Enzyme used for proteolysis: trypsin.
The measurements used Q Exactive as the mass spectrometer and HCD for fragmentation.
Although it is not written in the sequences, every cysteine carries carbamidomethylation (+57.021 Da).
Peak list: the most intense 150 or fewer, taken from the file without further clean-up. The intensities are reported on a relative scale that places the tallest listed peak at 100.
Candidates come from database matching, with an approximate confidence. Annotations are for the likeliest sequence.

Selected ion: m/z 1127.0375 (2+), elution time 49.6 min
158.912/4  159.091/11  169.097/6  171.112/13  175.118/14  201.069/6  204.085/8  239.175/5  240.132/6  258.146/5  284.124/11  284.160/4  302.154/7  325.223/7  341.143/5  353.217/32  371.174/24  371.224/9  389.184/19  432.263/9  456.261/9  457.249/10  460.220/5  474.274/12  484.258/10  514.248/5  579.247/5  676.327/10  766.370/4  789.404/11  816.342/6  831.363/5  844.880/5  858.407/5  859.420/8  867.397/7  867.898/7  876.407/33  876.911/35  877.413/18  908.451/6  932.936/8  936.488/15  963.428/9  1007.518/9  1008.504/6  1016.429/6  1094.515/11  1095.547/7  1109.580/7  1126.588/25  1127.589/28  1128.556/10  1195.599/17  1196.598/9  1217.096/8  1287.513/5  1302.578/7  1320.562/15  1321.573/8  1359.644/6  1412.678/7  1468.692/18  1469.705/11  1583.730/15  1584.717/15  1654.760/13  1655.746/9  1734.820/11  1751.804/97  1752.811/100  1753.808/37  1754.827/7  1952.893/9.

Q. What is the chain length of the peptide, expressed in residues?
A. Residues: 21.

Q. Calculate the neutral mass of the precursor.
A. 2252.060 Da, which is the difference m/z − 1.00728 multiplied by 2.

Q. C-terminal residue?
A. K = lysine.

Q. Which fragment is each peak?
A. imm W = 159.091, int. PA = 169.097, b2 = 171.112, int. PAD = 284.124, b3 = 302.154, int. PADG = 341.143, b4-H2O = 371.174, b4 = 389.184, y3 = 432.263, b5-H2O = 484.258, y5 = 676.327, y6 = 789.404, y16-H2O++ = 867.397, y16-H2O++ isotope = 867.898, y16++ = 876.407, y16++ isotope = 876.911, y16++ 2nd isotope = 877.413, y17++ = 932.936, y7 = 936.488, y8 = 1007.518, y10 = 1195.599, y10 isotope = 1196.598, y13 = 1468.692, y13 isotope = 1469.705, y14 = 1583.730, y15 = 1654.760, y16 = 1751.804, y16 isotope = 1752.811, y16 2nd isotope = 1753.808

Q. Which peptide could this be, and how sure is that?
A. GLMSLPADGSESTAFIEDWVK
P(correct): 99%
Other possibilities: nothing close

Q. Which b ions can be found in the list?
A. b2, b3 and b4.